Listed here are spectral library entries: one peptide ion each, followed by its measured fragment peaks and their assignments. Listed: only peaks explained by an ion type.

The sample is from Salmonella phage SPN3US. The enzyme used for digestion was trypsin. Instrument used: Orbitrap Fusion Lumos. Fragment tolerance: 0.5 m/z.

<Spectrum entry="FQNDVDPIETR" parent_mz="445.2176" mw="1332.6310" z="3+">
<mz_array>120.12 175.17 258.18 276.12 299.19 308.26 405.18 500.28 505.20 518.28 597.32 615.28</mz_array>
<intensity_array>59 31 100 51 17 37 57 19 43 38 20 43</intensity_array>
<ann>"Imm-F" "y1" "y2-H2O or b2-H2O" "y2 or b2" "y5-H2O++" "y5++" "y3" "y4-H2O" "b4" "y4" "y5-H2O" "y5"</ann>
</Spectrum>
Probability: 99%

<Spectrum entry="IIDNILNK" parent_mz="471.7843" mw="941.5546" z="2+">
<mz_array>129.19 147.19 199.21 227.21 244.19 261.20 342.23 374.23 456.20 487.37 569.35 584.32 601.36 699.36 716.39 829.44</mz_array>
<intensity_array>18 12 100 21 9 33 5 28 19 7 5 7 16 7 88 37</intensity_array>
<ann>"y1-H2O" "y1" "a2" "b2" "y4++ or y2-NH3" "y2" "b3" "y3" "b4" "y4" "b5" "y5-NH3" "y5" "y6-NH3" "y6" "y7"</ann>
</Spectrum>
Probability: 99%

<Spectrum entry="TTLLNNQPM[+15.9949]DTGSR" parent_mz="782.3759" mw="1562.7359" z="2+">
<mz_array>157.11 175.11 185.08 203.18 298.18 316.18 319.18 420.30 429.25 773.48 779.32 907.38 1021.40 1135.46</mz_array>
<intensity_array>14 27 33 21 86 30 12 35 13 41 100 14 16 26</intensity_array>
<ann>"y1-H2O" "y1 or a2" "b2-H2O" "b2" "b3-H2O" "b3" "y3" "y4" "b4" "precursor-H2O++" "y7" "y8" "y9" "y10"</ann>
</Spectrum>
Probability: 99%

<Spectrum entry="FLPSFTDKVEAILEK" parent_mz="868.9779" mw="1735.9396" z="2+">
<mz_array>129.12 147.07 233.14 258.12 261.16 276.09 389.20 573.33 646.89 676.28 690.36 702.33 738.93 801.35 929.46 1145.50</mz_array>
<intensity_array>11 16 39 13 11 15 16 12 12 7 11 9 100 8 8 11</intensity_array>
<ann>"y1-H2O" "y1" "a2" "y2-H2O" "b2" "y2" "y3" "y5" "y11++" "b6-NH3" "y12++" "y6" "y13++" "y7" "y8" "y10"</ann>
</Spectrum>
Probability: 99%

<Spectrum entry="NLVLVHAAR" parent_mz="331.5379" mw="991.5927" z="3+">
<mz_array>110.11 157.10 159.09 175.13 185.10 200.09 227.66 246.13 277.17 317.17 333.67 454.19 553.21 666.28</mz_array>
<intensity_array>63 69 15 49 67 35 100 27 37 56 20 59 34 10</intensity_array>
<ann>"Imm-H" "y1-H2O" "y3++" "y1" "y5+++" "a2" "y4++" "y2" "y5++" "y3" "y6++" "y4" "y5" "y6"</ann>
</Spectrum>
Probability: 99%